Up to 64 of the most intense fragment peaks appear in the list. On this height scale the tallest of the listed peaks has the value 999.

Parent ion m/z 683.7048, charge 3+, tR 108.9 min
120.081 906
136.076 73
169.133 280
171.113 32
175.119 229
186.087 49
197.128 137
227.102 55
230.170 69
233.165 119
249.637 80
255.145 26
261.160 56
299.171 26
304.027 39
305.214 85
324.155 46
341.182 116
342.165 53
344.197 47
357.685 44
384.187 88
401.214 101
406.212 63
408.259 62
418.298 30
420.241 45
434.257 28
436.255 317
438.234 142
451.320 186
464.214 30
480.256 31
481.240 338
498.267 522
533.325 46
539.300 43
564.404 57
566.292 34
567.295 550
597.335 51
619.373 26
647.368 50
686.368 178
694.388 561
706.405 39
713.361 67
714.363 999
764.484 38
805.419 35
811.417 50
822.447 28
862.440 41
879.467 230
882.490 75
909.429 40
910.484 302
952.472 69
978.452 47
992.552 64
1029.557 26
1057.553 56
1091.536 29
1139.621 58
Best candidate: (+304.21)-MMFPVFLGQPVPPER [99%]
Formula: C90[13C]7H150N20[15N]2O22S2
Backbone bonds with an ion: 13 of 14
Species: Rattus norvegicus
Ion assignments:
175.119,y1+
401.214,y3+
498.267,y4+
249.637,y4++
597.335,y5+
299.171,y5++
694.388,y6+
822.447,y7+
879.467,y8+
992.552,y9+
1139.621,y10+
436.255,b1+
567.295,b2+
714.363,b3+
811.417,b4+
910.484,b5+
1057.553,b6+
384.187,y3-NH3+
480.256,y4-H2O+
481.240,y4-NH3+
805.419,y7-NH3+
862.440,y8-NH3+
408.259,a1+
539.300,a2+
686.368,a3+
882.490,a5+
1029.557,a6+
169.133,int. PV-CO
171.113,int. LG
186.087,int. GQ
197.128,int. PV
227.102,int. PE
233.165,int. FL-CO
261.160,int. FL
324.155,int. PPE
344.197,int. FPV
120.081,immonium F
305.214,tag ion

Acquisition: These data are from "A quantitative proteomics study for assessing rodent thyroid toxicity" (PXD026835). The specimen is from Rattus norvegicus. Recorded for this sample: strain: Wistar (RjHan:WI), male; material: liver; fraction: 2. The peptides come from proteins digested with trypsin. Fragmentation by HCD; spectra measured on Q Exactive HF.